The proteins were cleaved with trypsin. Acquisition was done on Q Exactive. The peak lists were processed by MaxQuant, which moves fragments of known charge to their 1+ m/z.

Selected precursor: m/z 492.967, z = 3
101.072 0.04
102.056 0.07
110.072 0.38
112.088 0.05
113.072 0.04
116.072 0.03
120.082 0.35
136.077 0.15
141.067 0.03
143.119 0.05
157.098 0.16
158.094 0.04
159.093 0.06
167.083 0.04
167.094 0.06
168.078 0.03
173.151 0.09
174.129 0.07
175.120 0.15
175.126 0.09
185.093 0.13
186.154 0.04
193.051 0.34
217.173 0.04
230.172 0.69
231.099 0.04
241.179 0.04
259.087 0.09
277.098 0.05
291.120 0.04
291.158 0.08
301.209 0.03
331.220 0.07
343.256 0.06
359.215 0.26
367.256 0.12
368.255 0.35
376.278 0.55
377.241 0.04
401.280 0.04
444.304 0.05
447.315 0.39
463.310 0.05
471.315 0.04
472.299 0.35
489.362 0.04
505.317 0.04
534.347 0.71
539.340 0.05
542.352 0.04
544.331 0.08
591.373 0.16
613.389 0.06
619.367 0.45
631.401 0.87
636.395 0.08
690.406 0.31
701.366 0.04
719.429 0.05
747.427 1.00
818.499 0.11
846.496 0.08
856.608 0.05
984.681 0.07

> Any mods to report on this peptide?
Yes, the following: a TMT 6/10/11-plex tag on the N-terminus and a TMT 6/10/11-plex tag on K10.

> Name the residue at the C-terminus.
Lysine (K)

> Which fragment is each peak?
y1 +K(tmt) (376.28); y2 +A (447.32); y3 +S (534.35); y4 +P (631.40); b1 +(tmt)-E (359.22); b2 +L (472.30); b3 +F (619.37); b4 +A (690.41); b5 +G (747.43); b6 +V (846.50); y4-H2O (613.39); a1 (331.22); a2 (444.30); a3 (591.37); a5 (719.43); a6 (818.50); int GV (157.10); int PS-H2O (167.08); int PS (185.09); Imm-E (102.06); Imm-F (120.08); intact tag (230.17)

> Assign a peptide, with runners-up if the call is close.
(tmt)-ELFAGVPSAK(tmt)
Posterior probability: 0.99
Close rivals: none found

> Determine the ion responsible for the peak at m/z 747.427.
The peak at m/z 747.427 is b5: the first 5 residues (ELFAG), charge 1+.